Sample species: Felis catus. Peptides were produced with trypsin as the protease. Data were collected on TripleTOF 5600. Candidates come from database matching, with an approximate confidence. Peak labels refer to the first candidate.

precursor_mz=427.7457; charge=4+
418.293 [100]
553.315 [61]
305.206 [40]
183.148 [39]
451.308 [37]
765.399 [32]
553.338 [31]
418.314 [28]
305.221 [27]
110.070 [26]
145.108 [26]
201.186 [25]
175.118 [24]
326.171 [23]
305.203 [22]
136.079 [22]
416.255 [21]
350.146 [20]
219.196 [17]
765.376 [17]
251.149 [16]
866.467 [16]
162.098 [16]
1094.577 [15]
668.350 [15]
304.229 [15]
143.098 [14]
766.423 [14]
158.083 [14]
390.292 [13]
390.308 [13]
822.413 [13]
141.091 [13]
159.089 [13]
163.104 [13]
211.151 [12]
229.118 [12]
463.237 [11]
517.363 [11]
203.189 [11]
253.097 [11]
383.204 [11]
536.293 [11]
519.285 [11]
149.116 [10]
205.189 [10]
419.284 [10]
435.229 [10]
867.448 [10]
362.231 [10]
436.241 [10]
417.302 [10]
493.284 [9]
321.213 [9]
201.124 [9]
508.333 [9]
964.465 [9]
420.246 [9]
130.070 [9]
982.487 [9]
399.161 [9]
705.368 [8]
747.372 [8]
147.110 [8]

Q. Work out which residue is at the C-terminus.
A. It is arginine (R).

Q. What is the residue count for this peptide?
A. 12 residues in total.

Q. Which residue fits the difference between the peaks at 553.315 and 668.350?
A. Between the peaks lies a gap of 115.035, matching aspartate (D), for which the residue mass is 115.027.

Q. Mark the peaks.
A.
mz,ion
175.118,y1 +R
416.255,y3 +LQ
553.315,y4 +H
668.350,y5 +D
765.399,y6 +P
383.204,y6 2+
1094.577,y9 +IDT
418.293,b1 +[iTRAQ8plex]-L
517.363,b2 +V
536.293,y4-NH3
326.171,y5-NH3 2+
964.465,y8-NH3
390.308,a1
350.146,internal-PDH
110.070,imm(H)

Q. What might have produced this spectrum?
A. [iTRAQ8plex]-LVPIDTPDHLQR, probability 0.99

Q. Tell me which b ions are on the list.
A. b1 and b2.